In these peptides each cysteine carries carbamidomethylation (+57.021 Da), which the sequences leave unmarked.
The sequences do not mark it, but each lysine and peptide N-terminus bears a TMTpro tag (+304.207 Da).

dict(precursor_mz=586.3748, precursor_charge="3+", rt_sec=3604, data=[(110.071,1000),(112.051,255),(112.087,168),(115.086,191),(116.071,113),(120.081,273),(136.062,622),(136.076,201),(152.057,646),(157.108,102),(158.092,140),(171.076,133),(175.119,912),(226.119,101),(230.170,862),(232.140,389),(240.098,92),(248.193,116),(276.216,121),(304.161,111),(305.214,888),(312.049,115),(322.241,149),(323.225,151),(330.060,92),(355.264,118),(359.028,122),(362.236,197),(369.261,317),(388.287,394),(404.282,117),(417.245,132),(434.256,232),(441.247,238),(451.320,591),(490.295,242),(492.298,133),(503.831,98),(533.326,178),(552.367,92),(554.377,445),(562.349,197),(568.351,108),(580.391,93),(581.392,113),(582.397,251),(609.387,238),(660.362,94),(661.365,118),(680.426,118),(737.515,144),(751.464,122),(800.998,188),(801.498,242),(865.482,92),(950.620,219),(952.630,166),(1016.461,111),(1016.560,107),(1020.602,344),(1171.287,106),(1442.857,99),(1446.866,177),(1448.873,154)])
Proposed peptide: KPATAAGTK
Probability correct: 90%
Modifications: only the fixed ones
Elemental formula: C60[13C]21H140N14[15N]6O21
Monoisotopic mass: 1756.1029 Da
Cleavages seen: 6 of 8
Order taken from the database: P2-T4
Interpreted peaks: 305.214 -> intact tag; 369.261 -> b1(2+); 451.320 -> y1; 503.831 -> b4(2+); 552.367 -> y2; 609.387 -> y3; 680.426 -> y4; 737.515 -> b1; 751.464 -> y5; 1020.602 -> y8

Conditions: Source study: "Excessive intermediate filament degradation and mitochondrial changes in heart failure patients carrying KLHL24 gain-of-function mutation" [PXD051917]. The sample originates from Homo sapiens. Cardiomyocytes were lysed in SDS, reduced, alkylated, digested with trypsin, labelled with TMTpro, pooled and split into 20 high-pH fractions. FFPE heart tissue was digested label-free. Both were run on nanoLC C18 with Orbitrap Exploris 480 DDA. Enzymatic digestion was performed using trypsin. The mass spectrometer used was Orbitrap Exploris 480, with HCD as the fragmentation method.